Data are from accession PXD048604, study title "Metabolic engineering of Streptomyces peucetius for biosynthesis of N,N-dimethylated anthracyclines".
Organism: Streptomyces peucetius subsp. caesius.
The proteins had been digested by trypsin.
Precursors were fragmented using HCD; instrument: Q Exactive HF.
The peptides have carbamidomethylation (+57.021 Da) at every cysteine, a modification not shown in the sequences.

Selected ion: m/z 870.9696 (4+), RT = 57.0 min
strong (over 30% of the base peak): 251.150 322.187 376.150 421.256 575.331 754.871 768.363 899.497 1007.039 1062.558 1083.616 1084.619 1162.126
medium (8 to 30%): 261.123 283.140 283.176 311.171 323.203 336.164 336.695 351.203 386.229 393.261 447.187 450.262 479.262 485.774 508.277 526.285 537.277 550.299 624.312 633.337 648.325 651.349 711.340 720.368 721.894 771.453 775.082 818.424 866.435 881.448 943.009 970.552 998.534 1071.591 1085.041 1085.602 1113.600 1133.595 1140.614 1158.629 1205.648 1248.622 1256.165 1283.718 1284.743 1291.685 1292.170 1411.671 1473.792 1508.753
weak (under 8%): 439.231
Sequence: IHAVPGPVQATSPGGVQSPARPPVWLLGSSGFSAR
Reliability: 0.99
PTMs: none
Chemical formula: C157H246N46O44
Intensity explained: 58%
Bond coverage: 19 of 34
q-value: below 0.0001
Protein: LLM class flavin-dependent oxidoreductase (OGH68_12825, A0ABY6I935)
Location: 177-211
Organism: Streptomyces peucetius
Precursor neutral mass: 3479.849 Da
Order not fixed by the main ion series: I1-H2, P5-G6, G14-V16, S18-R21, P22-L26, G31-R35
Peaks accounted for:
m/z 537.277: y5
m/z 624.312: y6
m/z 711.340: y7
m/z 768.363: y8
m/z 881.448: y9
m/z 1473.792: y14
m/z 943.009: y18++
m/z 1007.039: y19++
m/z 1113.600: y22++
m/z 1162.126: y23++
m/z 775.082: y23+++
m/z 1205.648: y24++
m/z 1256.165: y25++
m/z 1291.685: y26++
m/z 251.150: b2
m/z 322.187: b3
m/z 421.256: b4
m/z 575.331: b6
m/z 336.695: b7++
m/z 771.453: b8
m/z 386.229: b8++
m/z 899.497: b9
m/z 450.262: b9++
m/z 970.552: b10
m/z 485.774: b10++
m/z 1071.591: b11
m/z 1158.629: b12
m/z 998.534: y19-NH3++
m/z 1140.614: b12-H2O
m/z 393.261: a4
m/z 311.171: PGGV internal
m/z 351.203: VPGP internal
m/z 439.231: PGGVQ internal
m/z 479.262: PGPVQ internal
m/z 550.299: PGPVQA internal